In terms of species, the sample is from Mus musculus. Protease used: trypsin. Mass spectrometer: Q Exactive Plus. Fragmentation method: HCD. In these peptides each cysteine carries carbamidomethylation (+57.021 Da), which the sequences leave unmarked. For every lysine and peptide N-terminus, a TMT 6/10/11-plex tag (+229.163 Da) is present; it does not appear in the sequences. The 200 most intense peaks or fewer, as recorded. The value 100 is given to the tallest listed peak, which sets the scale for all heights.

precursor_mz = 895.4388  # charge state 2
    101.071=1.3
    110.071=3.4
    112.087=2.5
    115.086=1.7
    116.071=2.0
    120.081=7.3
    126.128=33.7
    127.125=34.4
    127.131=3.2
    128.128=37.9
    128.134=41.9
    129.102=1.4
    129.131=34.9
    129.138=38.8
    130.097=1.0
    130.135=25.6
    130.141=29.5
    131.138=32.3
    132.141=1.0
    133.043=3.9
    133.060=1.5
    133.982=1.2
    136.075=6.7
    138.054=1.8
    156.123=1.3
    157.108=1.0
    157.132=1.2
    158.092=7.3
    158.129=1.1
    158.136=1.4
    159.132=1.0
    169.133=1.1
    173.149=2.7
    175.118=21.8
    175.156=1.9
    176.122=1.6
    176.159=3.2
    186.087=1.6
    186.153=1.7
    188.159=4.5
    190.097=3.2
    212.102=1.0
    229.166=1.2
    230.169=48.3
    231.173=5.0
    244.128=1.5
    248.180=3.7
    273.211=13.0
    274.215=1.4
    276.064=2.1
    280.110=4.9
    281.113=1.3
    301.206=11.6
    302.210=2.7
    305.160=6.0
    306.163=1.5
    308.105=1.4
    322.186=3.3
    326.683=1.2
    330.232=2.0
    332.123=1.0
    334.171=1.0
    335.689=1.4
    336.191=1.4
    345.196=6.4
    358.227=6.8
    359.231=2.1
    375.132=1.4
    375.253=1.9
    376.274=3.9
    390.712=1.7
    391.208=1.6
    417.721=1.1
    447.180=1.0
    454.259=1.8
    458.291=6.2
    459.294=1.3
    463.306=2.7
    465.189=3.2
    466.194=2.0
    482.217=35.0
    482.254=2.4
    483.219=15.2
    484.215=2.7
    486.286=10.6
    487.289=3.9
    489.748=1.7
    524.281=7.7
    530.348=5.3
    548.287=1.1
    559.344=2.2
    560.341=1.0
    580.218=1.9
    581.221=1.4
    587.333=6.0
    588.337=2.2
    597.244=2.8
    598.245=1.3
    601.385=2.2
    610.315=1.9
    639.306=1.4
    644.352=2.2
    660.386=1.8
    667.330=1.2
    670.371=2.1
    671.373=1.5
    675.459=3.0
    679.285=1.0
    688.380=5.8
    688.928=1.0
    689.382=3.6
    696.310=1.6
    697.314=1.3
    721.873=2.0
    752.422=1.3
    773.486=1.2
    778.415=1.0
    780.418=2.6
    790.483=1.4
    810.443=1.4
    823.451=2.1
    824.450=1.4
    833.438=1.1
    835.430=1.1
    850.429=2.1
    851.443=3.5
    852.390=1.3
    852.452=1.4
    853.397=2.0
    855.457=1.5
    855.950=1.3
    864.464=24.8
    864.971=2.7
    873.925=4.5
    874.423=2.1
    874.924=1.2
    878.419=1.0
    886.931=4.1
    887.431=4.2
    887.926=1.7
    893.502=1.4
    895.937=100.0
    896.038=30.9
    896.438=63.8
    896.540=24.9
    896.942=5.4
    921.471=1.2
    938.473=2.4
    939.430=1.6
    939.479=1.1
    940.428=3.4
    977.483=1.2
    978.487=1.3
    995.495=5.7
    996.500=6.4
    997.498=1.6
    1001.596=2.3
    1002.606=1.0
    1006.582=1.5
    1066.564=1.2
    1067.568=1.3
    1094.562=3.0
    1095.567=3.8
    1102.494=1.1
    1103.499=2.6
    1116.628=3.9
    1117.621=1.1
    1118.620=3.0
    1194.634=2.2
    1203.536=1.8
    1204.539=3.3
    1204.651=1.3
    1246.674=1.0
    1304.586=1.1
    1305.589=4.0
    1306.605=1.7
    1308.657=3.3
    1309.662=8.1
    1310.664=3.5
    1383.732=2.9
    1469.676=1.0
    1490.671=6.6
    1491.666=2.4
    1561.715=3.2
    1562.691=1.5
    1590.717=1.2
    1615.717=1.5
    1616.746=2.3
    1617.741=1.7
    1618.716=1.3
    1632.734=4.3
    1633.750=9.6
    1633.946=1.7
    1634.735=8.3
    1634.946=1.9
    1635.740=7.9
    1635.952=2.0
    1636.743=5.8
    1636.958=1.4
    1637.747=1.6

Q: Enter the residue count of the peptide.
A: The peptide has 14 residues.

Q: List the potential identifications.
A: AGQTTYSGVVDCFR (prob. 0.99)

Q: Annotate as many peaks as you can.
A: tag ion at 230.169 | reporter ion at 128.134 | reporter ion at 129.138 | reporter ion at 128.128 | y(3) at 482.217 | reporter ion at 129.131 | reporter ion at 127.125 | reporter ion at 126.128 | reporter ion at 131.138 | reporter ion at 130.141 | reporter ion at 130.135 | y(1) at 175.118 | y(3) isotope at 483.219 | a(1) at 273.211 | b(1) at 301.206 | b(3) at 486.286 | imm(F) at 120.081 | y(1)-17 at 158.092 | b(2) at 358.227 | imm(Y) at 136.075 | b(8) isotope at 996.500 | a(3) at 458.291 | y(2)-17 at 305.160 | b(4) at 587.333 | b(5) at 688.380 | b(8) at 995.495 | tag ion isotope at 231.173 | CF-28 internal at 280.110 | prec-17^2 isotope at 887.431 | prec-17^2 at 886.931 | b(3) isotope at 487.289 | imm(C(cam)) at 133.043 | b(9) isotope at 1095.567 | b(5) isotope at 689.382 | b(6) at 851.443 | b(11) at 1308.657 | y(2) at 322.186 | y(3)-17 at 465.189 | reporter ion at 127.131 | b(9) at 1094.562 | y(4) at 597.244 | b(1) isotope at 302.210 | imm(R-17) at 112.087 | b(7) at 938.473 | b(4) isotope at 588.337 | b(5)-18 at 670.371 | b(2) isotope at 359.231 | a(6) at 823.451 | DC internal at 276.064 | a(2) at 330.232 | y(3)-17 isotope at 466.194 | y(4)-17 at 580.218 | y(10) at 1203.536 | a(5) at 660.386 | prec-17^2 2nd isotope at 887.926 | y(5) at 696.310 | b(8) 2nd isotope at 997.498 | y(8) at 939.430 | GQ internal at 186.087 | y(1) isotope at 176.122 | SGV internal at 244.128 | y(2)-17 isotope at 306.163 | b(5)-18 isotope at 671.373 | a(1) isotope at 274.215 | y(4)-17 isotope at 581.221 | CF internal at 308.105 | b(6) isotope at 852.452 | a(6) isotope at 824.450 | VDC internal at 375.132 | a(9) isotope at 1067.568 | y(5) isotope at 697.314 | imm(Q) at 101.071 | b(8)-18 isotope at 978.487 | y(4) isotope at 598.245 | a(3) isotope at 459.294 | CF-28 internal isotope at 281.113 | a(9) at 1066.564 | b(8)-18 at 977.483 | b(7) isotope at 939.479 | y(11) at 1304.586 | b(6)-18 at 833.438 | y(9) at 1102.494 | y(1)-18 at 157.108 | y(5)-17 at 679.285 | reporter ion isotope at 132.141

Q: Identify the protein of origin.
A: Electrogenic aspartate/glutamate antiporter SLC25A12, mitochondrial (Slc25a12, Q8BH59), residues 552 to 565.

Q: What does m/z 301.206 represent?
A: m/z 301.206 is due to b(1), that is, the first residue (A), charge 1+.

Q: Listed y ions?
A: y1, y2, y3, y4, y5, y8, y9, y10 and y11.